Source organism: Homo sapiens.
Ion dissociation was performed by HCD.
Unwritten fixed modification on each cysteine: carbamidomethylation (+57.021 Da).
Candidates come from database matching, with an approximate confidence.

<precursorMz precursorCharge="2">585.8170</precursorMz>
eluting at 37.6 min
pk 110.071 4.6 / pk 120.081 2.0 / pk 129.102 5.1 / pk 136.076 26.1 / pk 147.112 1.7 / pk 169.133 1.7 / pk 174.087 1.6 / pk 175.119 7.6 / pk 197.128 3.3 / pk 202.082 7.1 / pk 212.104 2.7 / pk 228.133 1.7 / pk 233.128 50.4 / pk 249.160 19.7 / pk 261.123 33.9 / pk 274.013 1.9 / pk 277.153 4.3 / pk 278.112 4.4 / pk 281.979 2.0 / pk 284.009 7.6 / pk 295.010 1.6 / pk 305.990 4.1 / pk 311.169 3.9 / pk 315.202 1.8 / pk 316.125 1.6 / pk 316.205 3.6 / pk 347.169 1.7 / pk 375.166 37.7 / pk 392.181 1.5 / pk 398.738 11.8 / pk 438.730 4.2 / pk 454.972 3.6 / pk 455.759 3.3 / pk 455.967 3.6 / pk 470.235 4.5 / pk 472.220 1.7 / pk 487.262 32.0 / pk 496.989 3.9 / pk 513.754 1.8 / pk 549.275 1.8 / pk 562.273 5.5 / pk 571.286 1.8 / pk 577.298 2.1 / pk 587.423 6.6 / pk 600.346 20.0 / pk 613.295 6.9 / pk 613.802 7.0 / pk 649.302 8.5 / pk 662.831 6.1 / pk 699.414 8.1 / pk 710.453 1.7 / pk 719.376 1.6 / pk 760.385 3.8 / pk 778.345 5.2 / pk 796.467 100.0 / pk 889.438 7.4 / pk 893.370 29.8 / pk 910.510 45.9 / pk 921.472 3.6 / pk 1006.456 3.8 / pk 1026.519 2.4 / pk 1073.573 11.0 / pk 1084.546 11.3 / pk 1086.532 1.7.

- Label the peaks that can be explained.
  175.119 y1 | 487.262 y4 | 600.346 y5 | 699.414 y6 | 796.467 y7 | 398.738 y7++ | 910.510 y8 | 455.759 y8++ | 1073.573 y9 | 261.123 b2 | 375.166 b3 | 472.220 b4 | 571.286 b5 | 470.235 y4-NH3 | 233.128 a2 | 347.169 a3 | 577.298 precursor-NH3++ | 169.133 PV-CO internal | 197.128 PV internal | 212.104 NP internal | 278.112 YN internal | 311.169 NPV internal | 136.076 immonium Y

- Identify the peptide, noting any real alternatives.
  PYNPVLPTNR (prob. 99%)

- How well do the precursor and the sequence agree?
  m/z (calc) = 585.8169; error = +0.1 ppm.

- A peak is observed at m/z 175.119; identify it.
  The peak at m/z 175.119 is the ion y1, which here means the last residue (R), charge 1+.

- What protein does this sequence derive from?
  RNA polymerase II-associated protein 3 (RPAP3, Q9H6T3), residues 164 to 173.

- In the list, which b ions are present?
  b2, b3, b4 and b5.